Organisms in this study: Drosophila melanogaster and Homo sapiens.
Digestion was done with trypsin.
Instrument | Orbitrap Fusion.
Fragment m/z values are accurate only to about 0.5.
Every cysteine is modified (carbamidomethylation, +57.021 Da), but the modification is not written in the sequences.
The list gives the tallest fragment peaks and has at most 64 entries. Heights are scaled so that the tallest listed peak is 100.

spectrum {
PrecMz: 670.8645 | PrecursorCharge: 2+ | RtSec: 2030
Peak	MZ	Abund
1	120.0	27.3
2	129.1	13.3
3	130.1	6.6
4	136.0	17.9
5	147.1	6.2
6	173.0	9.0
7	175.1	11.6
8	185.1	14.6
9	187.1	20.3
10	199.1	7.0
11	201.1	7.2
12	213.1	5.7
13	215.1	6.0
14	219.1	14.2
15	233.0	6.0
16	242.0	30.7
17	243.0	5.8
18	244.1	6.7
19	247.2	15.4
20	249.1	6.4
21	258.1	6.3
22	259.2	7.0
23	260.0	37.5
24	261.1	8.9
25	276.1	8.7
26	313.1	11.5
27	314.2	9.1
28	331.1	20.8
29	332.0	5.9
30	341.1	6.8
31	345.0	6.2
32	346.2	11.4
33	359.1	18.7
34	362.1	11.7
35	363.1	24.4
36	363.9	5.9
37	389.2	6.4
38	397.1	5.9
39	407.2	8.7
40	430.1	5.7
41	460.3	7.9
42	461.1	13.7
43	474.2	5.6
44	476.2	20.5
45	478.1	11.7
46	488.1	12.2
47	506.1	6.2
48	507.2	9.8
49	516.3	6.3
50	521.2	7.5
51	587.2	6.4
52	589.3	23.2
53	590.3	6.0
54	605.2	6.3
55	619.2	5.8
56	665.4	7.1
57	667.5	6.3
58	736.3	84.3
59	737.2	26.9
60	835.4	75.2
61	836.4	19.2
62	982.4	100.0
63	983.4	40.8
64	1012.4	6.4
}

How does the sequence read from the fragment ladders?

The precursor at m/z 670.8645 with charge 2+ has a neutral mass of 1339.714 Da.

y series, C-terminal residue first, counted from water plus a proton (19.018):
y1 175.1: +156.1 = R
y2 276.1: +101.0 = T
y3 363.1: +87.0 = S
y4 476.2: +113.1 = L/I
y5 589.3: +113.1 = L/I
y6 736.3: +147.0 = F
y7 835.4: +99.1 = V
y8 982.4: +147.0 = F
Intact peptide (MH+) less the final y ion: 358.3 = a gap that this step does not resolve

The b ions, taken from the N-terminus, build up from a proton (1.007):
b 260.0: +259.0 = a gap (could be C(+57.02) + V, or K/Q + M, in either order)
b 359.1: +99.1 = V
b 506.1: +147.0 = F
b 605.2: +99.1 = V

Putting the steps together: [gap 259.0]VFVFLLSTR. This is not a full sequence. L stands for leucine or isoleucine, which have the same mass.

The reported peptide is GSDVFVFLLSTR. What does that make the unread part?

- GSD: calculated 259.080, observed 259.0
Calculated mass 1339.714 Da; observed 1339.714 Da.

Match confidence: almost certain
Fragment matches:
982.4 y8
736.3 y6
835.4 y7
983.4 y8 iso1
260.0 b3
242.0 b3-H2O
120.0 immonium F
737.2 y6 iso1
363.1 y3
589.3 y5
331.1 a4
476.2 y4
836.4 y7 iso1
359.1 b4
488.1 b5-H2O
478.1 a5
175.1 y1
346.2 y3-NH3
276.1 y2
341.1 b4-H2O
587.2 b6-H2O
605.2 b6
258.1 y2-H2O
345.0 y3-H2O
506.1 b5
590.3 y5 iso1